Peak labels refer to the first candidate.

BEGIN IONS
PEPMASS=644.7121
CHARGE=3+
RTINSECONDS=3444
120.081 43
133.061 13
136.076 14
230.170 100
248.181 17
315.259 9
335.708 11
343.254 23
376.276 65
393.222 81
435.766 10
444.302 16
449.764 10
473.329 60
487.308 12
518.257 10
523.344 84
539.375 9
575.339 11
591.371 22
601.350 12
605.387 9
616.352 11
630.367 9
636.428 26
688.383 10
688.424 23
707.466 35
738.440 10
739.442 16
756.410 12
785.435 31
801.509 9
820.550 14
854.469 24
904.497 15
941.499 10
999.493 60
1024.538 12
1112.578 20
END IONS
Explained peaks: F immonium 120.081, tag ion 230.170, y1 376.276, y2 523.344, internal-K(+229.16)QD 601.350, y3 636.428, internal-SK(+229.16)QD 688.383, y4 707.466, b5 756.410, internal-PSK(+229.16)QD 785.435, y5 820.550, b7 999.493, b8 1112.578
Likeliest peptide: (+42.01)-GDPSK(+229.16)QDILAIFK(+229.16) (confident, 99%)
Elemental formula: C83[13C]8H148N18[15N]2O25
Calculated mass: 1931.1134 Da
Precursor mass error: +0.6 ppm
Matched intensity: 52%
Bonds covered: 7 of 12

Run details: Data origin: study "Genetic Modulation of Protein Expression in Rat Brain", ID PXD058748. organism=Rattus norvegicus. Experimental condition: material: whole brain. Enzyme: trypsin. Mass spectrometer Orbitrap Fusion, fragmentation HCD.